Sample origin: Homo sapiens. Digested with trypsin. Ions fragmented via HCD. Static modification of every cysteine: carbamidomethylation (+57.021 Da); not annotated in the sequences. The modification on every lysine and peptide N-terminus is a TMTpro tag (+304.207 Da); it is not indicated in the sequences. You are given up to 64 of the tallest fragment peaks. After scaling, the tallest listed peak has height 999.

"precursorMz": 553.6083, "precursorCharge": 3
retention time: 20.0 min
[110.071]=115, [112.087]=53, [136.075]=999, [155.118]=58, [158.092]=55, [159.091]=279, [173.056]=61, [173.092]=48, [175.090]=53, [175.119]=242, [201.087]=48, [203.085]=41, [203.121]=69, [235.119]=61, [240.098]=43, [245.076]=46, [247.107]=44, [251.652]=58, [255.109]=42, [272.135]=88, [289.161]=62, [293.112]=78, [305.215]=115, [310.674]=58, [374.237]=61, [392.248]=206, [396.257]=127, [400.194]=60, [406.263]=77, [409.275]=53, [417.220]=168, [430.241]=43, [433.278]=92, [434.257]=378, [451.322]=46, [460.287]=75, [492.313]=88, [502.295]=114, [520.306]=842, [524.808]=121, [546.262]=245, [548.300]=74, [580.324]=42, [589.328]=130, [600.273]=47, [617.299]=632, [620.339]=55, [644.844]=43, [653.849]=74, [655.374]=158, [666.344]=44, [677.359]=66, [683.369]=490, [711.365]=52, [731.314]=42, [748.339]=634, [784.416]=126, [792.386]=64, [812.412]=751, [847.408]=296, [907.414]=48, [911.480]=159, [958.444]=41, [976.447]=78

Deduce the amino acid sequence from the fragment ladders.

A neutral mass of 1657.803 Da follows from the precursor at m/z 553.6083 with charge 3+.

The y ladder begins at 19.018 (water plus a proton) and is read from the C-terminus:
y1 175.119: +156.101 = R
y2 289.161: +114.042 = N
y3 417.220: +128.059 = Q
y4 546.262: +129.042 = E
y5 617.299: +71.037 = A
y6 748.339: +131.040 = M
y7 847.408: +99.069 = V
y8 976.447: +129.039 = E
Step from the last y ion to MH+: 682.36 = residues not identified by this step

Starting from a proton (1.007), the b series reads from the N-terminus:
b1 392.248: +391.241 = S with the terminal +304.21
b2 520.306: +128.058 = Q
b3 683.369: +163.063 = Y
b4 812.412: +129.043 = E
b5 911.480: +99.068 = V

We match the spectrum to SQYEVMAEQNR, calculated mass 1657.805 Da.

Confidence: 99%
Marked peaks: 112.087 (R-NH3 immonium), 136.075 (Y immonium), 158.092 (y1-NH3), 173.092 (internal-AE-CO), 175.090 (internal-MA-CO), 175.119 (y1), 201.087 (internal-AE), 203.085 (internal-MA), 272.135 (y2-NH3), 289.161 (y2), 293.112 (internal-YE), 305.215 (intact tag), 392.248 (b1), 400.194 (y3-NH3), 417.220 (y3), 492.313 (a2), 502.295 (b2-H2O), 520.306 (b2), 546.262 (y4), 600.273 (y5-NH3), 617.299 (y5), 655.374 (a3), 666.344 (b3-NH3), 683.369 (b3), 731.314 (y6-NH3), 748.339 (y6), 784.416 (a4), 812.412 (b4), 847.408 (y7), 911.480 (b5), 958.444 (y8-H2O), 976.447 (y8)